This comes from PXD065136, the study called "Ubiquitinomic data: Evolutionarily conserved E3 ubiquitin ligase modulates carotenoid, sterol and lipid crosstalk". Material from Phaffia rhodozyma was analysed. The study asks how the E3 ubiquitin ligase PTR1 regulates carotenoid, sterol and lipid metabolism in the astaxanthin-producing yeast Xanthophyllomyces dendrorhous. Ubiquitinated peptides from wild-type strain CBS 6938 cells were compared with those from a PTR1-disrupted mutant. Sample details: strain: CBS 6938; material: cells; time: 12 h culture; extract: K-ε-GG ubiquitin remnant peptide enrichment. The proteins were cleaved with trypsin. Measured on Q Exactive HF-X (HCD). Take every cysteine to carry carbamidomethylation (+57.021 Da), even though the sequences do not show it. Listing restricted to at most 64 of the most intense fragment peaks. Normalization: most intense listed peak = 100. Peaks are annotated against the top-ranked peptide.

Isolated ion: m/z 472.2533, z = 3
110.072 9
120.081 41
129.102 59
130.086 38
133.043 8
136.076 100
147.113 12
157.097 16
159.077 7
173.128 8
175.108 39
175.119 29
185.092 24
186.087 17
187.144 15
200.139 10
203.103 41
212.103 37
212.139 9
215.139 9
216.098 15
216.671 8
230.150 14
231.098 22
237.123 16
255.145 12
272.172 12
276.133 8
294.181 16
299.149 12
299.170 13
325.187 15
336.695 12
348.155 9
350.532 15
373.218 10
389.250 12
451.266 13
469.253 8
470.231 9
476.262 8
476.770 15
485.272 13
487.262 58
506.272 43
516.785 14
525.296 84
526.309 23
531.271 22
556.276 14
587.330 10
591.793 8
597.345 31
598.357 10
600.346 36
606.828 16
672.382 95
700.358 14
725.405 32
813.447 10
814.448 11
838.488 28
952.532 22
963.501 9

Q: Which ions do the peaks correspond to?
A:
imm. H	110.072
imm. Y	136.076
a2	175.108
y1	175.119
b2-H2O	185.092
b2	203.103
y4-NH3^2	255.145
internal PNL	325.187
b3-H2O	348.155
y9^3	350.532
y3	389.250
y8^2	476.770
y9-NH3^2	516.785
y9^2	525.296
y4	526.309
y5	597.345
y10^2	606.828
y6	725.405
y7	838.488
y8	952.532

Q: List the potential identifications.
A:
1. TTYPNLQAHTLR	0.99
Apparently also in the isolation window: TNLKGDALLNTPR/3 at m/z 471.60, with b2 216.098, y2 272.172, y3 373.218, y4 487.262, y5 600.346, b7 700.358, b8 813.447